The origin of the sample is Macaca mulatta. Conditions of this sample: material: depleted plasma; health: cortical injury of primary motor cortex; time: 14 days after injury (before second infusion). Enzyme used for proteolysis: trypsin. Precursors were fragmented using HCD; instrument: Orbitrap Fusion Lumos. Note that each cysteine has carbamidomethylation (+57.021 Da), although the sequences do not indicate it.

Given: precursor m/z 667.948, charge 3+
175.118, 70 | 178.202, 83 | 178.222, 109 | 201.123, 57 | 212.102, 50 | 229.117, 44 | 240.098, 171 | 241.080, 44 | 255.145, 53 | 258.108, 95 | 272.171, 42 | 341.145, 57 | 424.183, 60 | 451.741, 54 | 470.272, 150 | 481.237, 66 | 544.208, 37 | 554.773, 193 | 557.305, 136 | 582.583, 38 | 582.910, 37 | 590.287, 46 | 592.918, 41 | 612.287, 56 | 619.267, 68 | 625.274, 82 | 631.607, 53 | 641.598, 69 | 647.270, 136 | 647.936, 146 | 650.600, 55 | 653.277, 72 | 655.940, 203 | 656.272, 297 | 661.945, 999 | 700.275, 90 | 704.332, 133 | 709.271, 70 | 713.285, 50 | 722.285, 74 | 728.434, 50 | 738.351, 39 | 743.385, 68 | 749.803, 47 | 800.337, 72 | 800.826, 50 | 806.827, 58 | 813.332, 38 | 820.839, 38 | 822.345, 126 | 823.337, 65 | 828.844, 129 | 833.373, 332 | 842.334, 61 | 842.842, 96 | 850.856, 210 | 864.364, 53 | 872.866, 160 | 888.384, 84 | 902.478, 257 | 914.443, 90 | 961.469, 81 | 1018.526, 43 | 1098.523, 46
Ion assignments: 661.945 is precursor-H2O 3+, 240.098 is b(2)-H2O, 872.866 is y(15) 2+, 470.272 is y(4), 557.305 is y(5), 822.345 is y(14) 2+, 258.108 is b(2), 914.443 is y(8), 722.285 is y(12) 2+, 175.118 is y(1), 743.385 is y(6), 341.145 is b(3)-H2O, 255.145 is y(2)-NH3, 713.285 is y(12)-H2O 2+, 241.080 is b(2)-NH3, 272.171 is y(2), 813.332 is y(14)-H2O 2+
Assignment: EQTTVTCTENGWSPTPR with a calcium ion in place of two protons (+37.947 Da); the site is not settled (0.90)
Neutral mass: 2000.822 Da